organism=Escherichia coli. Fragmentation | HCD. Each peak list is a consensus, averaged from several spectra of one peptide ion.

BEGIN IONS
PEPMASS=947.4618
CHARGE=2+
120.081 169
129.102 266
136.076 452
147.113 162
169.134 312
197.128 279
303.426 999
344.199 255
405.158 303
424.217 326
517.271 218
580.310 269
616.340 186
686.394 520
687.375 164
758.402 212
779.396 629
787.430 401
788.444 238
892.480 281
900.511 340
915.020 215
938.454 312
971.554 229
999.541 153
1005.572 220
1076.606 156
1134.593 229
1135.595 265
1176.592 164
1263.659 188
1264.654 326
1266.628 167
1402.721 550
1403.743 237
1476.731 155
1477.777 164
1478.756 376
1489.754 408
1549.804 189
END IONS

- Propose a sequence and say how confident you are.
  AWM[Oxidation]SPDNALIYVDNIR - high

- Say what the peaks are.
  {"136.076": "imm. Y", "405.158": "b3", "517.271": "y4", "616.340": "y5", "779.396": "y6", "892.480": "y7", "938.454": "precursor-H2O²⁺", "1005.572": "y8", "1076.606": "y9", "1402.721": "y12", "1403.743": "y12 isotope", "1489.754": "y13"}